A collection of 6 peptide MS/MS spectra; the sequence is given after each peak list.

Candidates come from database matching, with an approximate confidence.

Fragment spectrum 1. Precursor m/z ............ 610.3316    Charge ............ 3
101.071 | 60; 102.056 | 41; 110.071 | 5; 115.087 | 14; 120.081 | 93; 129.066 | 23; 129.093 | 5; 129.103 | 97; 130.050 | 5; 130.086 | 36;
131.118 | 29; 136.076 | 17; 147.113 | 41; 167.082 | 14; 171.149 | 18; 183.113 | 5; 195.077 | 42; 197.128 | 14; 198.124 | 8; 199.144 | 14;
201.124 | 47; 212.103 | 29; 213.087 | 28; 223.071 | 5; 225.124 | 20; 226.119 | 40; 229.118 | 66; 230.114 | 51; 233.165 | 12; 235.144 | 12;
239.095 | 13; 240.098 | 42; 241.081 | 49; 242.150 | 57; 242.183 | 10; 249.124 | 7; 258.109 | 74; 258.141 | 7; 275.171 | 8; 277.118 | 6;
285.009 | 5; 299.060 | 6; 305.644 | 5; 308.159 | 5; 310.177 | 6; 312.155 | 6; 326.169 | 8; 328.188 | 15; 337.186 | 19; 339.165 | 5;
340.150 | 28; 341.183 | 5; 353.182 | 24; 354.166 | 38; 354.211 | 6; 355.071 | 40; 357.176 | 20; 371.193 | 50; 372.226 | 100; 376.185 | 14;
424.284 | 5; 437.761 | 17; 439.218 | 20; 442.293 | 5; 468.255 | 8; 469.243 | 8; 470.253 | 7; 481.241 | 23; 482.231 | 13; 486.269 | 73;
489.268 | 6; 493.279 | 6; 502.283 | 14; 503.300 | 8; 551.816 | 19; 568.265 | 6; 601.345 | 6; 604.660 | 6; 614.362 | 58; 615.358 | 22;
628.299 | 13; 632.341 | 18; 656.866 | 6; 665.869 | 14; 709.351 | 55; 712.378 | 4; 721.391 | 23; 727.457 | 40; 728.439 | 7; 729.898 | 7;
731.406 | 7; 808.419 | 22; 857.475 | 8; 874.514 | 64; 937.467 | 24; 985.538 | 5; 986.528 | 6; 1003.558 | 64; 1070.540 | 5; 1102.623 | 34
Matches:
1) QELQEVVEFLKNPQK (0.99)
Modified residues: none
Formula: C82H133N21O26
Peak labels: a(1) at 101.071 | E immonium at 102.056 | F immonium at 120.081 | y(1)-H2O at 129.103 | y(1)-NH3 at 130.086 | y(1) at 147.113 | int VV-CO at 171.149 | int PQ-CO at 198.124 | int VV at 199.144 | int EV-CO at 201.124 | int NP at 212.103 | int PQ at 226.119 | int EV at 229.118 | a(2) at 230.114 | b(2)-H2O at 240.098 | b(2)-NH3 at 241.081 | int LQ at 242.150 | int EF-CO at 249.124 | b(2) at 258.109 | y(2)-NH3 at 258.141 | y(2) at 275.171 | int EF at 277.118 | int EVV-H2O at 310.177 | int EVV at 328.188 | int QEV-H2O at 339.165 | b(3)-H2O at 353.182 | b(3)-NH3 at 354.166 | y(3)-H2O at 354.211 | int QEV at 357.176 | b(3) at 371.193 | y(3) at 372.226 | int VEF at 376.185 | y(7) 2+ at 437.761 | y(4)-H2O at 468.255 | y(4)-NH3 at 469.243 | b(4)-H2O at 481.241 | b(4)-NH3 at 482.231 | y(4) at 486.269 | int VEFL at 489.268 | y(8)-H2O 2+ at 493.279 | y(8) 2+ at 502.283 | int FLKN at 503.300 | y(9) 2+ at 551.816 | y(10) 2+ at 601.345 | p-NH3 3+ at 604.660 | y(5) at 614.362 | b(5) at 628.299 | y(11)-H2O 2+ at 656.866 | y(11) 2+ at 665.869 | b(6)-H2O at 709.351 | y(12)-NH3 2+ at 721.391 | y(6) at 727.457 | y(12) 2+ at 729.898 | b(7)-H2O at 808.419 | y(7) at 874.514 | b(8)-H2O at 937.467 | y(8)-H2O at 985.538 | y(8)-NH3 at 986.528 | y(8) at 1003.558 | y(9) at 1102.623

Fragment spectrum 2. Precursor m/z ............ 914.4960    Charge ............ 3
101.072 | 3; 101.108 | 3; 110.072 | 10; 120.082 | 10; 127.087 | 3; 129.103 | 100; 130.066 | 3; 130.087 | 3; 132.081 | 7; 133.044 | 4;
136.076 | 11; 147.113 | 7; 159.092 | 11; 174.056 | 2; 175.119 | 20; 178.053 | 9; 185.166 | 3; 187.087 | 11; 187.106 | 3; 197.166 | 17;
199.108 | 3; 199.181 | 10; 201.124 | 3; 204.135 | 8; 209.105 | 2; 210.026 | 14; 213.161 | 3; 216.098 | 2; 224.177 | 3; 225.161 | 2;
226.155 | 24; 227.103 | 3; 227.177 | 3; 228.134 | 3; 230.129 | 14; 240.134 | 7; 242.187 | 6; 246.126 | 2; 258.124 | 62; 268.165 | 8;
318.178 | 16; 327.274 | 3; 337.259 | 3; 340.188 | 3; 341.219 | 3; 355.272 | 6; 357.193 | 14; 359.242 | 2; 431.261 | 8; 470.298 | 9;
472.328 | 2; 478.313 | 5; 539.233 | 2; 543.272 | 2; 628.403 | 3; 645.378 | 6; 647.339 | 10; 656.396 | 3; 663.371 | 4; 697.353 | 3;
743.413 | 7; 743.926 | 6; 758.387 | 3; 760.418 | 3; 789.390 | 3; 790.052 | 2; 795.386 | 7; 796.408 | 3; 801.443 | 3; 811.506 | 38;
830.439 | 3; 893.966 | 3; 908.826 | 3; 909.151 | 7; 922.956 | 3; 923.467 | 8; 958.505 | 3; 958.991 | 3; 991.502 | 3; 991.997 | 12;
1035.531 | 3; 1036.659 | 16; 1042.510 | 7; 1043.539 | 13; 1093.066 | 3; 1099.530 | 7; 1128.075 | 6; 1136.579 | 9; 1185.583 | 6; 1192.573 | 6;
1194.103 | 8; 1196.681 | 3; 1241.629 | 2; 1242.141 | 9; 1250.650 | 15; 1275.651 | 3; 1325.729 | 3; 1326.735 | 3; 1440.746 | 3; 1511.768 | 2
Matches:
1) KILDSVGIEADDDRLNKVISELNGK (0.99)
Modified residues: none
Formula: C117H201N33O42
Peak labels: a(1) at 101.108 | y(1)-H2O at 129.103 | y(1)-NH3 at 130.087 | y(1) at 147.113 | y(2)-NH3 at 187.106 | y(2) at 204.135 | b(2)-H2O at 224.177 | b(2)-NH3 at 225.161 | b(2) at 242.187 | y(3) at 318.178 | a(3) at 327.274 | b(3)-H2O at 337.259 | b(3) at 355.272 | y(4) at 431.261 | b(4) at 470.298 | y(5)-NH3 at 543.272 | a(6) at 628.403 | y(6) at 647.339 | b(6) at 656.396 | y(13) 2+ at 743.413 | y(7) at 760.418 | y(22) 3+ at 796.408 | y(16) 2+ at 893.966 | p-NH3 3+ at 908.826 | y(17) 2+ at 958.505 | y(19) 2+ at 1043.539 | y(20) 2+ at 1093.066 | y(21)-NH3 2+ at 1128.075 | y(21) 2+ at 1136.579 | y(22)-NH3 2+ at 1185.583 | y(22) 2+ at 1194.103 | y(11)-H2O at 1196.681 | y(23)-H2O 2+ at 1241.629 | y(23)-NH3 2+ at 1242.141 | y(23) 2+ at 1250.650

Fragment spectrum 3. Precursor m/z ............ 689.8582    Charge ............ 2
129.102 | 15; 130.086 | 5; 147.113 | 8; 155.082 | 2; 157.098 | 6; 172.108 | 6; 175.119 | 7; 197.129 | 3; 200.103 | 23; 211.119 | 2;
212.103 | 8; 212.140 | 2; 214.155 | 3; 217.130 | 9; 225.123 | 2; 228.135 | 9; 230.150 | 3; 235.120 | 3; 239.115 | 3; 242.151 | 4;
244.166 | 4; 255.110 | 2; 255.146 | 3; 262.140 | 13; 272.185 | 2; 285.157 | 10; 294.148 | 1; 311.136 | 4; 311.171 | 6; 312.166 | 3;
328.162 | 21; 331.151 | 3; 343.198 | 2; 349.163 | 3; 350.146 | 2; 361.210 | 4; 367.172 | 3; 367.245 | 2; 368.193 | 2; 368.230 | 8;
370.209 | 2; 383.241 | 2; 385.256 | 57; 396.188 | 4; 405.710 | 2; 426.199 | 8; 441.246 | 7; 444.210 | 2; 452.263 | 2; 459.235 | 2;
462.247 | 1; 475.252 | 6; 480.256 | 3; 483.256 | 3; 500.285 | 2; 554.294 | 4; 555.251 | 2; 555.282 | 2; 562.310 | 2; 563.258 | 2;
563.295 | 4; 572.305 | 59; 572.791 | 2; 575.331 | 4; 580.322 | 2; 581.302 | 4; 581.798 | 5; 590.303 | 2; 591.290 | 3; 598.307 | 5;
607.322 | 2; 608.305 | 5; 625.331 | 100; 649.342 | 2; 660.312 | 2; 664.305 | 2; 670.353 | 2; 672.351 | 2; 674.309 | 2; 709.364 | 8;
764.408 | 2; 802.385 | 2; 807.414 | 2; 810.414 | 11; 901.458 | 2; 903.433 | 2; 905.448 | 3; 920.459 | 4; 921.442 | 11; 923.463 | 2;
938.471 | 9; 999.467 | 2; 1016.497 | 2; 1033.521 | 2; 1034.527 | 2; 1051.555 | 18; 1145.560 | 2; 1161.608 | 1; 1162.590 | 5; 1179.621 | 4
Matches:
1) (+43.01)-GVQLQTHPNVDK (0.99)
Modified residues: carbamylation on the N-terminus
Formula: C58H95N19O20
Peak labels: y(1)-H2O at 129.102 | y(1)-NH3 at 130.086 | y(1) at 147.113 | a(2) at 172.108 | b(2) at 200.103 | int TH-CO at 211.119 | int PN at 212.103 | int QL-CO at 214.155 | int VQ at 228.135 | int HP at 235.120 | int TH at 239.115 | int QL at 242.151 | y(2) at 262.140 | b(3)-NH3 at 311.136 | int PNV at 311.171 | b(3) at 328.162 | y(3)-H2O at 343.198 | int HPN at 349.163 | y(3) at 361.210 | int QTH at 367.172 | int QLQ at 370.209 | y(7) 2+ at 405.710 | int PNVD at 426.199 | b(4) at 441.246 | y(4) at 475.252 | int LQTH at 480.256 | y(5)-H2O at 554.294 | y(5)-NH3 at 555.282 | y(5) at 572.305 | y(10)-H2O 2+ at 581.302 | y(10)-NH3 2+ at 581.798 | b(6) at 670.353 | y(6) at 709.364 | b(7) at 807.414 | y(7) at 810.414 | y(8)-H2O at 920.459 | y(8)-NH3 at 921.442 | y(8) at 938.471 | y(9)-NH3 at 1034.527 | y(9) at 1051.555 | y(10)-H2O at 1161.608 | y(10)-NH3 at 1162.590 | y(10) at 1179.621

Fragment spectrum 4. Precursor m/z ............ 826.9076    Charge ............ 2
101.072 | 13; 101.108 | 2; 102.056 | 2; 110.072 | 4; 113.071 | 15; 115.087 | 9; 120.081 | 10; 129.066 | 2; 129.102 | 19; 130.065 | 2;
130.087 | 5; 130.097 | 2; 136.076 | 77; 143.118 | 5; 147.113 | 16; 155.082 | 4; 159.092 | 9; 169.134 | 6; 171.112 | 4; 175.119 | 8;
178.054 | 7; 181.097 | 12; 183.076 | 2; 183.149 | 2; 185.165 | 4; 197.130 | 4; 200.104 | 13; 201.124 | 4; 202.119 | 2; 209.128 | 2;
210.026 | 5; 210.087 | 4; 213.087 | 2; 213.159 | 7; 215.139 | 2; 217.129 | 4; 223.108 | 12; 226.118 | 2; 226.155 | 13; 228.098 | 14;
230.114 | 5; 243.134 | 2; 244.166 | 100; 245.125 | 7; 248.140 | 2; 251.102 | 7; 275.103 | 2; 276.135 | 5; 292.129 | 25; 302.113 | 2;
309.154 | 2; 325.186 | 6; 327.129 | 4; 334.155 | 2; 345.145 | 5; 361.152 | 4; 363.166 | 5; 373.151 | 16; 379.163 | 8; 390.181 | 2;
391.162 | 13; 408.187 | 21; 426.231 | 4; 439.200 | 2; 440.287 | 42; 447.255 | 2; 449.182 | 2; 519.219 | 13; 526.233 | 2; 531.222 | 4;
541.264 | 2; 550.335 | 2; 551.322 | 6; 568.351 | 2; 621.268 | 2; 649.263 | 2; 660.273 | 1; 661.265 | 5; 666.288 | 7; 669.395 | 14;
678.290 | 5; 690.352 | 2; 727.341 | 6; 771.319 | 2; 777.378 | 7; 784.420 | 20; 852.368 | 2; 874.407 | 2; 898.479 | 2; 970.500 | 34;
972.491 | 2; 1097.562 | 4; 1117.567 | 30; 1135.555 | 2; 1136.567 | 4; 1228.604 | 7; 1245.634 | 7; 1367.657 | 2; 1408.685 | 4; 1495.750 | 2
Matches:
1) R(+0.98)SYQFWDTQPVPK (0.99)
Modified residues: citrullination on R1
Formula: C77H109N19O22
Peak labels: Q immonium at 101.072 | K immonium at 101.108 | F immonium at 120.081 | y(1)-H2O at 129.102 | y(1)-NH3 at 130.087 | a(1) at 130.097 | Y immonium at 136.076 | y(1) at 147.113 | W immonium at 159.092 | int PV-CO at 169.134 | int PV at 197.130 | int TQ-CO at 202.119 | a(2) at 217.129 | int SY-CO at 223.108 | int QP at 226.118 | y(2)-H2O at 226.155 | b(2)-NH3 at 228.098 | int TQ at 230.114 | y(2) at 244.166 | b(2) at 245.125 | int QF-CO at 248.140 | int SY at 251.102 | int QF at 276.135 | int YQ at 292.129 | int WD at 302.113 | int QPV at 325.186 | int FW at 334.155 | int SYQ-H2O at 361.152 | int SYQ at 379.163 | b(3)-H2O at 390.181 | b(3)-NH3 at 391.162 | b(3) at 408.187 | int YQF at 439.200 | y(4) at 440.287 | int FWD at 449.182 | b(4)-NH3 at 519.219 | int SYQF at 526.233 | int WDTQ at 531.222 | y(5)-NH3 at 551.322 | y(5) at 568.351 | b(5)-NH3 at 666.288 | y(6) at 669.395 | y(7) at 784.420 | b(6)-NH3 at 852.368 | y(8) at 970.500 | y(9) at 1117.567 | y(10)-NH3 at 1228.604 | y(10) at 1245.634 | y(11) at 1408.685

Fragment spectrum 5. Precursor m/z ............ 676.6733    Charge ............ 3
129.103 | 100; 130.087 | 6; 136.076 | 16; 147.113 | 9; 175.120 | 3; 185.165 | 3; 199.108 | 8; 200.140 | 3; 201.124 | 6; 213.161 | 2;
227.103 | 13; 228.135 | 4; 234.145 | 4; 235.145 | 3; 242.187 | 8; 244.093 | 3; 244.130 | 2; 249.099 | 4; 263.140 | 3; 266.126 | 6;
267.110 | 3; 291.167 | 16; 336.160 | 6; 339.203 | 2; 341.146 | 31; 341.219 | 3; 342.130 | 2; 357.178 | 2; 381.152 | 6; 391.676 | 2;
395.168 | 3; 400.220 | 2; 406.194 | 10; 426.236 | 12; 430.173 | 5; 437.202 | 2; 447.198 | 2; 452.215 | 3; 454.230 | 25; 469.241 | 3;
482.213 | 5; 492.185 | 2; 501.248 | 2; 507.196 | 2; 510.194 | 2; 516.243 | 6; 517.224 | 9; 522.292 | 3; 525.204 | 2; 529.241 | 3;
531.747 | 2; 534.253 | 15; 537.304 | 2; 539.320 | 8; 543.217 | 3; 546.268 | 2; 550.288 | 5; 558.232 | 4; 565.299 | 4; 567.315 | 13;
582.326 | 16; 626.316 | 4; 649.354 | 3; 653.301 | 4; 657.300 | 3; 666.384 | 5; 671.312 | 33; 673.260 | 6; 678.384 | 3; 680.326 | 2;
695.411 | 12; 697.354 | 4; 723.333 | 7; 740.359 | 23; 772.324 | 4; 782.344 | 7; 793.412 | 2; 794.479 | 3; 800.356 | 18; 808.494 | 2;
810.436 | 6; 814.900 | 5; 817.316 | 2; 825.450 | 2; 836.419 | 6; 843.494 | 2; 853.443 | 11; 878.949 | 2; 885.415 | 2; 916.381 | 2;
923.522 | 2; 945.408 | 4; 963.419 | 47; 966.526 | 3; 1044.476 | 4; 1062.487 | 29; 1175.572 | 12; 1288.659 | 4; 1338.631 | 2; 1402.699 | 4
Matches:
1) (+43.01)-DIKPENLLVYEHQDGSK (0.99)
Modified residues: carbamylation on the N-terminus
Formula: C88H138N24O31
Peak labels: y(1)-H2O at 129.103 | y(1)-NH3 at 130.087 | Y immonium at 136.076 | y(1) at 147.113 | int LV-CO at 185.165 | int PE-CO at 199.108 | int NL-CO at 200.140 | int LV at 213.161 | int PE at 227.103 | int NL at 228.135 | y(2) at 234.145 | int VY-CO at 235.145 | int IK at 242.187 | int EN at 244.093 | a(2) at 244.130 | int EH-H2O at 249.099 | int VY at 263.140 | int HQ at 266.126 | int EH at 267.110 | y(3) at 291.167 | y(6) 2+ at 336.160 | int PEN at 341.146 | int NLL at 341.219 | int ENL at 357.178 | int HQD at 381.152 | y(7)-H2O 2+ at 391.676 | int EHQ at 395.168 | b(3) at 400.220 | y(4) at 406.194 | int YEH at 430.173 | int PENL at 454.230 | int KPEN at 469.241 | y(8) 2+ at 482.213 | int EHQD at 510.194 | y(5)-H2O at 516.243 | y(5)-NH3 at 517.224 | int VYEH at 529.241 | y(9) 2+ at 531.747 | y(5) at 534.253 | int YEHQ at 558.232 | int PENLL at 567.315 | b(5) at 626.316 | y(6)-H2O at 653.301 | int PENLLV at 666.384 | y(6) at 671.312 | b(6)-NH3 at 723.333 | b(6) at 740.359 | y(7)-H2O at 782.344 | y(7) at 800.356 | y(14) 2+ at 814.900 | a(7) at 825.450 | b(7)-NH3 at 836.419 | b(7) at 853.443 | y(15) 2+ at 878.949 | y(8)-H2O at 945.408 | y(8) at 963.419 | b(8) at 966.526 | y(9)-H2O at 1044.476 | y(9) at 1062.487 | y(10) at 1175.572 | y(11) at 1288.659 | y(12) at 1402.699

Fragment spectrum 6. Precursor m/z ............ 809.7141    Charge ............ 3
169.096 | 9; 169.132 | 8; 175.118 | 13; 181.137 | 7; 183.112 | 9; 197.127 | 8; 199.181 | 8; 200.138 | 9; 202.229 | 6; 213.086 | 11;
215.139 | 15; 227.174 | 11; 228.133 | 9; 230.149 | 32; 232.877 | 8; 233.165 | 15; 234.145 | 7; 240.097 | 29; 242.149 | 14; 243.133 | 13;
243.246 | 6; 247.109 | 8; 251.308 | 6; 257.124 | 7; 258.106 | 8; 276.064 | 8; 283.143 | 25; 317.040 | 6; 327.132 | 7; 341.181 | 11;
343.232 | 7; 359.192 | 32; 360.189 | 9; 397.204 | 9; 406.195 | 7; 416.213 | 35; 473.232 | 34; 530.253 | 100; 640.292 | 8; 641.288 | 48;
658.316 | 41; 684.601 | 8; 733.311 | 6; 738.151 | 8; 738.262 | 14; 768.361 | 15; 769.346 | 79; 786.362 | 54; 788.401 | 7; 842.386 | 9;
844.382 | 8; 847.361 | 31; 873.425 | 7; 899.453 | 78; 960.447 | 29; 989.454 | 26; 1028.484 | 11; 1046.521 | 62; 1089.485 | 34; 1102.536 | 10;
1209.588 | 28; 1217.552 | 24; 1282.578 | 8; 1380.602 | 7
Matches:
1) TKIDC(+57.02)DNLEQYFIQQGGGPDK picked at isotope +1 (0.90)
Modified residues: carbamidomethylation on C5
Formula: C104H160N28O37S
Peak labels: int NL-CO at 200.138 | int PD at 213.086 | int LE-CO at 215.139 | int NL at 228.133 | b(2) at 230.149 | int EQ-H2O at 240.097 | int IQ at 242.149 | int LE at 243.133 | y(6)-NH3 2+ at 257.124 | int EQ at 258.106 | int DC(+57.02) at 276.064 | y(3)-H2O at 341.181 | b(3) at 343.232 | y(3) at 359.192 | y(4) at 416.213 | y(5) at 473.232 | y(6) at 530.253 | y(7)-H2O at 640.292 | y(7)-NH3 at 641.288 | y(7) at 658.316 | b(6) at 733.311 | y(8)-H2O at 768.361 | y(8)-NH3 at 769.346 | y(8) at 786.362 | b(7) at 847.361 | y(9) at 899.453 | b(8) at 960.447 | y(10) at 1046.521 | b(9) at 1089.485 | y(11) at 1209.588 | b(10) at 1217.552 | b(11) at 1380.602

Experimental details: The sample derives from Homo sapiens. The enzyme used for digestion was trypsin. Fragmentation was carried out by HCD.